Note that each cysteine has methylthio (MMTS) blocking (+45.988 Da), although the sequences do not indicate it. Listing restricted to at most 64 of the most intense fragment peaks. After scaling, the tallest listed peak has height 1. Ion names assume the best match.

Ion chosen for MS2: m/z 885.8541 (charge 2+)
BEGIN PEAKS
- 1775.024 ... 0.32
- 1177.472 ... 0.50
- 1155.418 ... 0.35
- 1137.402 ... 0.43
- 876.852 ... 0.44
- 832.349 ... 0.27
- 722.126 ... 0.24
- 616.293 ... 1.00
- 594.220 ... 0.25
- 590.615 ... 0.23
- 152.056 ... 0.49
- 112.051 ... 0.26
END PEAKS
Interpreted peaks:
ion	m/z
y5	616.293
y10	1177.472
b5	594.220
b10	1155.418
b10-H2O	1137.402
precursor-H2O 2+	876.852
Peptide candidates: {"TTECISEESEPEDQK": "60%"}
Neutral mass: 1769.694 Da

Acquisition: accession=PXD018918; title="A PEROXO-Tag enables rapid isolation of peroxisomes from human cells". The analysed material came from Homo sapiens. Recorded for this sample: strain: HEK293T; material: whole-cell lysate; extract: none (whole-cell digest); pool: Control-PEROXO and HA-PEROXO cells combined, high pH fractionated. Proteins were proteolysed with trypsin. Instrument used: Q Exactive HF-X.